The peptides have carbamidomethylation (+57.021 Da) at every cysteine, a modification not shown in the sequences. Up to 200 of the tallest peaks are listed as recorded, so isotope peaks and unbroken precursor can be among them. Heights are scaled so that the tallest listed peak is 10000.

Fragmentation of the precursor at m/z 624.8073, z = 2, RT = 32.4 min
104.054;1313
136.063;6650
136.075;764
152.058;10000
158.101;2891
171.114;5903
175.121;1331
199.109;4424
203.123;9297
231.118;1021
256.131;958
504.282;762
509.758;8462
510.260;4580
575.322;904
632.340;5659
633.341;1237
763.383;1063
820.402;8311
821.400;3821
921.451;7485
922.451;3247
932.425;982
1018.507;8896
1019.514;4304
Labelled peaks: imm(M) 104.05 | internal PT-CO 171.11 | y1 175.12 | internal PT 199.11 | a2 203.12 | b2 231.12 | internal PTG 256.13 | y4 504.28 | y10(2+) 509.76 | y10(2+) iso1 510.26 | y5 575.32 | y6 632.34 | y6 iso1 633.34 | y7 763.38 | y8 820.40 | y8 iso1 821.40 | y9 921.45 | y9 iso1 922.45 | y10 1018.51 | y10 iso1 1019.51
Top candidate: MVPTGMGASLER (confidence 99%)
Elemental formula: C51H89N15O17S2 | Precursor error: -0.1 ppm | Cleavages seen: 8 of 11 | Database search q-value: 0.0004 | Protein: Heterogeneous nuclear ribonucleoprotein M (Hnrnpm, Q9D0E1) | Protein positions: 531-542 | Organism: Mus musculus | Precursor neutral mass: 1247.600 Da | Order not shown by the fragments: M1-V2, S9-E11

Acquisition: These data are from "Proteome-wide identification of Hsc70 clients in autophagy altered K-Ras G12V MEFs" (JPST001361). Material from Mus musculus was analysed. Conditions of this sample: strain: mouse embryonic fibroblasts, K-Ras G12V; material: cells; extract: Hsc70 co-immunoprecipitation. Proteins were cut into peptides with trypsin. The instrument in this experiment was Q Exactive.